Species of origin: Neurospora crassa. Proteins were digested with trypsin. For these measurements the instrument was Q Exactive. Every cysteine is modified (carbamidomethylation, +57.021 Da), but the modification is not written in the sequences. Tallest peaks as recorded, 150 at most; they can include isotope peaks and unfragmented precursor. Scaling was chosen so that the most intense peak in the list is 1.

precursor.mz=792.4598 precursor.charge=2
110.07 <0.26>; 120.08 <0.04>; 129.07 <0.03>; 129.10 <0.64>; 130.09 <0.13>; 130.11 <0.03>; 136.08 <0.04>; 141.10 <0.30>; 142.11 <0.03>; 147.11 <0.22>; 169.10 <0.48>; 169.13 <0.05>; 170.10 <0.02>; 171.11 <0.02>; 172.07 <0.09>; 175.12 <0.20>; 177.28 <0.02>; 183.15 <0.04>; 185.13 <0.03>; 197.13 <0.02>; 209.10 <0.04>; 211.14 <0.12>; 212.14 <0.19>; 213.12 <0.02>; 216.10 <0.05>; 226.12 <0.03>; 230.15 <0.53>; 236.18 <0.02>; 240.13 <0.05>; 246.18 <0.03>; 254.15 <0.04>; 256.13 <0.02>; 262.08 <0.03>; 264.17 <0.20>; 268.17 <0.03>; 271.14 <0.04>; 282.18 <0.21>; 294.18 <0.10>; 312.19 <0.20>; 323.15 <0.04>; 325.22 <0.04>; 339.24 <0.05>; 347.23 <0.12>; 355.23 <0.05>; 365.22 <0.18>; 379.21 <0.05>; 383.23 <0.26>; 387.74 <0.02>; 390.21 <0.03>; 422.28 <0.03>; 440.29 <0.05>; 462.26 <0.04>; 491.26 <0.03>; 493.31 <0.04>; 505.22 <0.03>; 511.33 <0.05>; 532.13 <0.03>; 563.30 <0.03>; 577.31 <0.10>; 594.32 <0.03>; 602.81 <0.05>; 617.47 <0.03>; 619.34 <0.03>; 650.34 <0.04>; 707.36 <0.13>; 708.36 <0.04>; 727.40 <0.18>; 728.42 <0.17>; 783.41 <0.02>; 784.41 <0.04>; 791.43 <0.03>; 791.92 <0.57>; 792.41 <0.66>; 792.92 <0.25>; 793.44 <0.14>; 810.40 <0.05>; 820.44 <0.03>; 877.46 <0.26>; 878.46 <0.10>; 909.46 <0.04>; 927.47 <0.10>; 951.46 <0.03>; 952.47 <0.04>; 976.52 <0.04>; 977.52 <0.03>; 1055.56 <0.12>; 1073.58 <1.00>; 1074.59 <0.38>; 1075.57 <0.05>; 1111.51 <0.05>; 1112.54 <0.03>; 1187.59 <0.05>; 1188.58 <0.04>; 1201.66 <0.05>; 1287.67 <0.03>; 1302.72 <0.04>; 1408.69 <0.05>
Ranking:
1) APLTKPVGLGSTDTVK (confidence 90%)
Modifications: none | Precursor mass error: +7.6 ppm | Explained intensity: 60% | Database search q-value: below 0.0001 | Organism: Neurospora crassa | Neutral mass: 1582.905 Da
Peak labels:
* 1073.58 = y11
* 129.10 = y1-H2O
* 230.15 = int TK
* 169.10 = b2
* 1074.59 = y11 iso1
* 141.10 = a2
* 877.46 = y9
* 383.23 = b4
* 147.11 = y1
* 282.18 = b3
* 264.17 = b3-H2O
* 312.19 = int PLT
* 212.14 = int TK-H2O
* 365.22 = b4-H2O
* 707.36 = y7
* 130.09 = y1-NH3
* 211.14 = int PL
* 347.23 = y3
* 878.46 = y9 iso1
* 294.18 = int PLT-H2O
* 440.29 = int PLTK
* 511.33 = b5
* 355.23 = a4
* 169.13 = int PV-CO
* 183.15 = int PL-CO
* 493.31 = b5-H2O
* 1302.72 = y13
* 650.34 = y6
* 325.22 = int KPV
* 462.26 = y4
* 708.36 = y7 iso1
* 254.15 = int PVG
* 820.44 = y8
* 563.30 = y5
* 619.34 = b13(2+)
* 246.18 = y2
* 130.11 = y1-H2O iso1
* 142.11 = a2 iso1
* 170.10 = b2 iso1
* 171.11 = int GL
* 197.13 = int PV